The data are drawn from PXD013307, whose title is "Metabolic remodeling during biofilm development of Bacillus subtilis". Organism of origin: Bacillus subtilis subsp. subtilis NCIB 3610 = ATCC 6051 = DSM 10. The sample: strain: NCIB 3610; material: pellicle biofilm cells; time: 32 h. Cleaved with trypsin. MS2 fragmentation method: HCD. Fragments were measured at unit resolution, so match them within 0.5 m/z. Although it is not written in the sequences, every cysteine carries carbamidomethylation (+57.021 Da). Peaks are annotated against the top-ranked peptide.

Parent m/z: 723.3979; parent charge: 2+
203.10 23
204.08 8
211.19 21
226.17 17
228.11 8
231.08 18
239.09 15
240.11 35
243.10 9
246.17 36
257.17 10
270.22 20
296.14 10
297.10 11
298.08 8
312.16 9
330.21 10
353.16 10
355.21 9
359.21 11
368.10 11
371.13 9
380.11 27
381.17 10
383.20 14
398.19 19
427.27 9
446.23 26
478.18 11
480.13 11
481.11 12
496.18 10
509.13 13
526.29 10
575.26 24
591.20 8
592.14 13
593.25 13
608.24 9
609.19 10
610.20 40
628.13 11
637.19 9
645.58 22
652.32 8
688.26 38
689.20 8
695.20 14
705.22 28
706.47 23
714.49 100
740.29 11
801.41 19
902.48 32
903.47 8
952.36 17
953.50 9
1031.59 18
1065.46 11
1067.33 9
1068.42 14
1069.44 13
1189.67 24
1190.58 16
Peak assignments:
| m/z | ion |
|---|---|
| 228.11 | y2-H2O |
| 239.09 | b2-H2O |
| 240.11 | b2-NH3 |
| 246.17 | y2 |
| 257.17 | b2 |
| 296.14 | b3-H2O |
| 297.10 | b3-NH3 |
| 359.21 | y3 |
| 398.19 | b4-NH3 |
| 446.23 | y4 |
| 526.29 | b5-H2O |
| 575.26 | y5 |
| 628.13 | b6-NH3 |
| 688.26 | y6 |
| 689.20 | y6 isotope |
| 714.49 | prec-H2O++ |
| 740.29 | b7-H2O |
| 801.41 | y7 |
| 902.48 | y8 |
| 903.47 | y8 isotope |
| 1031.59 | y9 |
| 1189.67 | y11 |
| 1190.58 | y11 isotope |
Likeliest peptide: QQGTETILESLVK (99%)
Share of listed intensity explained: 47%
Backbone bonds with an ion: 9 of 12
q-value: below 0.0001
Protein: Uncharacterized protein YwpF (ywpF, P94588)